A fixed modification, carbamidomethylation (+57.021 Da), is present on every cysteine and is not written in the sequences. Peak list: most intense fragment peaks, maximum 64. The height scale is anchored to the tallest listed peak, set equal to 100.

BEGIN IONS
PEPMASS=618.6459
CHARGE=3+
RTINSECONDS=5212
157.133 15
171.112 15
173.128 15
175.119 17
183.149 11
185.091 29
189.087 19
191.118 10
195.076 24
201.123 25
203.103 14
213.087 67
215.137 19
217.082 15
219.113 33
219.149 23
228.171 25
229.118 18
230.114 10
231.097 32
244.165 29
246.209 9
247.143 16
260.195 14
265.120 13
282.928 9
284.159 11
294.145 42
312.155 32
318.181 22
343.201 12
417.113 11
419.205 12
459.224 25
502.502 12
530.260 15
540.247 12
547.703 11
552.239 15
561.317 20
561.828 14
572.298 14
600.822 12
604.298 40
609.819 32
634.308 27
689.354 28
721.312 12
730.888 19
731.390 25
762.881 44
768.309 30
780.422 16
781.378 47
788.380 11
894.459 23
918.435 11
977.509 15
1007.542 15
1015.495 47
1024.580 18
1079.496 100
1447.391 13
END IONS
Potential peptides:
1. ETVFAVKPTLSEEEM[Oxidation]K | very strong
Cleavages seen: 8 of 15; Organism: Aquifex aeolicus; Observed mass: 1852.916 Da
Explained peaks:
mz,ion
203.10,a_2
213.09,b_2-H2O
231.10,b_2
294.15,y_2
312.16,b_3-H2O
318.18,internal VFA
459.22,b_4-H2O
530.26,b_5-H2O
540.25,y_9++
552.24,y_4
572.30,y_10-CH4SO++
604.30,y_10++
689.35,y_12++
730.89,y_13-CH4SO++
731.39,y_13-CH4SO++ isotope
762.88,y_13++
768.31,y_6
1015.50,y_9-CH4SO
1079.50,y_9

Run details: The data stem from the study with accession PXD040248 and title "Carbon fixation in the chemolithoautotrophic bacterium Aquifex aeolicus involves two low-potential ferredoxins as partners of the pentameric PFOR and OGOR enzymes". Sample source (organism): Aquifex aeolicus. Sample details: strain: VF5; material: cells; medium: SME mineral medium with thiosulfate under H2/CO2; time: late exponential phase; extract: total protein extract (5% SDS), S-Trap digestion. Protease for the digest: trypsin. Instrument: Q Exactive; fragmentation: HCD.